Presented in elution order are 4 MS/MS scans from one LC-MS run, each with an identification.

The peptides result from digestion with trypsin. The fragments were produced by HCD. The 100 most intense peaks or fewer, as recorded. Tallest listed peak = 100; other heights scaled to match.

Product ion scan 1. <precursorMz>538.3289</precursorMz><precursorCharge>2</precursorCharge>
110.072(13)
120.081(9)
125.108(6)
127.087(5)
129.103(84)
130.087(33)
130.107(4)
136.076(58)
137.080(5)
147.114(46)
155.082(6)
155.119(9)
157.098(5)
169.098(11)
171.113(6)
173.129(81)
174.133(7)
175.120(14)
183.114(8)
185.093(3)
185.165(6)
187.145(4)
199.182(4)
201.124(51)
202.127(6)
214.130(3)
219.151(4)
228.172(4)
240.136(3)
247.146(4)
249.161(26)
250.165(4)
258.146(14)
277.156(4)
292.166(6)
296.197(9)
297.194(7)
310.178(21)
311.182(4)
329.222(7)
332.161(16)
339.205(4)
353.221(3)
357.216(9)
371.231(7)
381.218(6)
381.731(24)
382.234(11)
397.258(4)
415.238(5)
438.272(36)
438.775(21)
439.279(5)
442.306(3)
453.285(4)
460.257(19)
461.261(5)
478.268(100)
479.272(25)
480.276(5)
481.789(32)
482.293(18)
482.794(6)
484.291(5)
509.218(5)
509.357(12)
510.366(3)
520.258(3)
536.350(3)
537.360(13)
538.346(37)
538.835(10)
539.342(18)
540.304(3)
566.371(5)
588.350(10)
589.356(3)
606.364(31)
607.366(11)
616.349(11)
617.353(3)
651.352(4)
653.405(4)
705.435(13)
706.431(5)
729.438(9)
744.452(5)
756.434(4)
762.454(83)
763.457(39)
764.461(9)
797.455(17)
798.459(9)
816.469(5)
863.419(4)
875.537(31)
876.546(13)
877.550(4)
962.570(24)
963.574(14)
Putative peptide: LSLGVKPAYK
Confidence: almost certain
Lower-ranked matches: n/a
Modified residues: none; Calculated mass: 1074.6437 Da; Mass error: -0.4 ppm; Backbone bonds with an ion: 9 of 9; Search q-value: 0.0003; Measured neutral mass: 1074.643 Da
Marked peaks: y4 at 478.268, y1-18 at 129.103, y7 at 762.454, a2 at 173.129, Imm-Y at 136.076, b2 at 201.124, y1 at 147.114, y7+i at 763.457, y8^2 at 438.272, y1-17 at 130.087, y9^2 at 481.789, y8 at 875.537, y5 at 606.364, y4+i at 479.272, y9 at 962.570, y7^2 at 381.731, y2 at 310.178, y8^2+i at 438.775, y4-18 at 460.257, y9^2+i at 482.293, int(PAY) at 332.161, int(SLG) at 258.146, y9+i at 963.574, y8+i at 876.546, y6 at 705.435, y5+i at 607.366, int(PA) at 169.098, y7^2+i at 382.234, b3-18 at 296.197, y7+2i at 764.461, int(SLGV) at 357.216, b2-18 at 183.114, int(KPA) at 297.194, b4 at 371.231, a2+i at 174.133, y3 at 381.218, int(LG) at 171.113, y9^2+2i at 482.794, b2+i at 202.127, y2-18 at 292.166, y4-18+i at 461.261, Imm-Y+i at 137.080, int(GV) at 157.098, y4+2i at 480.276, y8^2+2i at 439.279, y1-18+i at 130.107, int(VK) at 228.172, y8+2i at 877.550, y2+i at 311.182, y6^2 at 353.221, int(SLG-18) at 240.136

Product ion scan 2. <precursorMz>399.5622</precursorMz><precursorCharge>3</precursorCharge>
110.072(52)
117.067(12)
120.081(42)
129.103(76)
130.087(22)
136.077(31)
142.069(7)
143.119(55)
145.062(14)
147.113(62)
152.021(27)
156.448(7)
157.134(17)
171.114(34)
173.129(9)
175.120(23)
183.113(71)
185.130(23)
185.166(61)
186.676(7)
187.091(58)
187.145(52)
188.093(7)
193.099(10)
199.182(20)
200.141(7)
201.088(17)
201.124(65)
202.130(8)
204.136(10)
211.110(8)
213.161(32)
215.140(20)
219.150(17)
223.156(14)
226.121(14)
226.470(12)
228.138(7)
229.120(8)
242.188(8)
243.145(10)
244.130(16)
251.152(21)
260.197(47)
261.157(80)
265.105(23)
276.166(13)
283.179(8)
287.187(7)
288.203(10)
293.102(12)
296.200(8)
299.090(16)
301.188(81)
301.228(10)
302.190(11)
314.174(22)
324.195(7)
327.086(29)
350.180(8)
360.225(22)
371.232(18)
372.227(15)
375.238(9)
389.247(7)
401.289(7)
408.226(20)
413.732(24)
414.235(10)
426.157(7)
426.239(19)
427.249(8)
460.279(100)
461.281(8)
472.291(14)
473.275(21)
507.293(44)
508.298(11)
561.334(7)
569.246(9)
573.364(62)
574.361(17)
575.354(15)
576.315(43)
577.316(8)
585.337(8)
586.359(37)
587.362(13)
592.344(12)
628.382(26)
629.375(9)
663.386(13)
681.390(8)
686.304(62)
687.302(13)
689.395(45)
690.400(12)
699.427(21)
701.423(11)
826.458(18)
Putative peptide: SGLLHISNVTR
Confidence: highly likely
Lower-ranked matches: n/a
Modified residues: none; Calculated mass: 1195.6673 Da; Mass error: -2.1 ppm; Backbone bonds with an ion: 7 of 10; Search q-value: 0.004; Measured neutral mass: 1195.665 Da
Marked peaks: Imm-H at 110.072, y6 at 689.395, y5 at 576.315, y7^2 at 413.732, y1 at 175.120, b4 at 371.232, y7 at 826.458, b2 at 145.062, y2 at 276.166, y6+i at 690.400, a2 at 117.067, y7^2+i at 414.235, y3 at 375.238, y5+i at 577.316

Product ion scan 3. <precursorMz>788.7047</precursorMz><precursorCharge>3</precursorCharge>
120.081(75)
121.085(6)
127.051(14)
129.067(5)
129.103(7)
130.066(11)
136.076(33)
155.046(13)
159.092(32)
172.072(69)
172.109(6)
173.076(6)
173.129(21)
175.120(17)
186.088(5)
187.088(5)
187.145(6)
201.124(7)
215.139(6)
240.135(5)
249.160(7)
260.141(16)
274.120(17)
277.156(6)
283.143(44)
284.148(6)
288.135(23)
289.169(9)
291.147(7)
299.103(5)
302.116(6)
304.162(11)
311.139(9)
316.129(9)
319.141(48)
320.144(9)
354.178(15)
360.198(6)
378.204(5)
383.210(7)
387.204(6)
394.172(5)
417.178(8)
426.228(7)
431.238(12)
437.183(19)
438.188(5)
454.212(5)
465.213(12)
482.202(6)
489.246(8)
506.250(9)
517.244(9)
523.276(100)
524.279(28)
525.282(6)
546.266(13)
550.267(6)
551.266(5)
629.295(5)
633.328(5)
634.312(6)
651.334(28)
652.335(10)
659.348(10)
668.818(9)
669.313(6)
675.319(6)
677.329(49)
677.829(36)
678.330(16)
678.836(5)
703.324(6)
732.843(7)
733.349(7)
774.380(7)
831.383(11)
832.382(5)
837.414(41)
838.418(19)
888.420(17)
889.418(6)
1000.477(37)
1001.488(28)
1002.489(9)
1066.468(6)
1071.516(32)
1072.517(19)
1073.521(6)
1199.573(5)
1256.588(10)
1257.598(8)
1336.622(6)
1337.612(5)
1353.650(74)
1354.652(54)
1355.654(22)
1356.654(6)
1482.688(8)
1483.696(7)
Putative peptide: GNFYLTWEPGQAYWQPHNR
Confidence: almost certain
Lower-ranked matches: n/a
Modified residues: none; Calculated mass: 2363.0872 Da; Mass error: +2.1 ppm; Backbone bonds with an ion: 13 of 18; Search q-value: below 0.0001; Measured neutral mass: 2363.092 Da
Marked peaks: y4 at 523.276, Imm-F at 120.081, y11 at 1353.650, b2 at 172.072, y11+i at 1354.652, y11^2 at 677.329, b3 at 319.141, int(PGQ) at 283.143, y6 at 837.414, y7 at 1000.477, y11^2+i at 677.829, Imm-Y at 136.076, y8 at 1071.516, Imm-W at 159.092, y7+i at 1001.488, y4+i at 524.279, y5 at 651.334, int(TW) at 288.135, y11+2i at 1355.654, y8+i at 1072.517, y6+i at 838.418, y1 at 175.120, y11^2+2i at 678.330, int(TW-28) at 260.141, int(PGQA) at 354.178, b2-17 at 155.046, y10 at 1256.588, y5+i at 652.335, int(FY) at 311.139, y4-17 at 506.250, int(PGQAY) at 517.244, int(WE) at 316.129, y11-17^2 at 668.818, y7+2i at 1002.489, b3+i at 320.144, int(TWE) at 417.178, y12 at 1482.688, y10+i at 1257.598, int(YL-28) at 249.160, y12-18^2 at 732.843, a3 at 291.147, y12-18^2+i at 733.349, y12+i at 1483.696, int(PGQAYW) at 703.324, y11-17 at 1336.622, y8+2i at 1073.521, int(YL) at 277.156, y5-17 at 634.312, y11+3i at 1356.654, y4+2i at 525.282, Imm-F+i at 121.085, b4 at 482.202, b3-17 at 302.116, int(PGQ)+i at 284.148, int(LT-28) at 187.145, b2+i at 173.076, int(LT) at 215.139, y9 at 1199.573, y11^2+3i at 678.836, int(GQ) at 186.088, a4 at 454.212, int(YLT) at 378.204

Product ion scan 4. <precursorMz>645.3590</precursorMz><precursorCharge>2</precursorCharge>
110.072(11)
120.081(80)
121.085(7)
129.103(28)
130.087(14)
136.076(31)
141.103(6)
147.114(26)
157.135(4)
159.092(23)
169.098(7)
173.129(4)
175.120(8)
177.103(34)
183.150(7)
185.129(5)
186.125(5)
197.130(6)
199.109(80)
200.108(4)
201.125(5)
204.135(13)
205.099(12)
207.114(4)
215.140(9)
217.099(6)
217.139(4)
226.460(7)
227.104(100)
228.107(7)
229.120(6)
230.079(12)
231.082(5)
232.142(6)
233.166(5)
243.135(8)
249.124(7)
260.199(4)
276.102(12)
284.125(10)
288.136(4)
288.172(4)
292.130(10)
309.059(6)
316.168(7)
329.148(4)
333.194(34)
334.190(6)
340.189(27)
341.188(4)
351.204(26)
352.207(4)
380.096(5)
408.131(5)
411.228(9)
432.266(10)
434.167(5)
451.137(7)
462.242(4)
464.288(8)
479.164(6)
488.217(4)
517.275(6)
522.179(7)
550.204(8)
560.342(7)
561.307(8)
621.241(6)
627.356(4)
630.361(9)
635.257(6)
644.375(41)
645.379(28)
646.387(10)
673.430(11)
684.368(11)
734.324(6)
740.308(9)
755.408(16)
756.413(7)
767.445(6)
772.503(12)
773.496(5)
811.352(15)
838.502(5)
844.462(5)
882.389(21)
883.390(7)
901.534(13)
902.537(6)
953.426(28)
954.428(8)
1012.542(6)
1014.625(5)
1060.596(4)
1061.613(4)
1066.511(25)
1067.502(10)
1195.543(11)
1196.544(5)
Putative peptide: SGMLEVLAQTIK
Confidence: highly likely
Lower-ranked matches: n/a
Modified residues: none; Calculated mass: 1288.7061 Da; Mass error: -2.0 ppm; Backbone bonds with an ion: 7 of 11; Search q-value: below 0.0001; Measured neutral mass: 1288.703 Da
Marked peaks: y1-18 at 129.103, y1 at 147.114, y1-17 at 130.087, y8 at 901.534, y7 at 772.503, b3 at 276.102, y6 at 673.430, y5 at 560.342, y8+i at 902.537, y9 at 1014.625, y2 at 260.199
Probably co-isolated: EFPADVILGDGR (2+, m/z 644.83): y1 at 175.120, y2 at 232.142, y5 at 517.275, y6 at 630.361, y8 at 844.462, y10 at 1012.542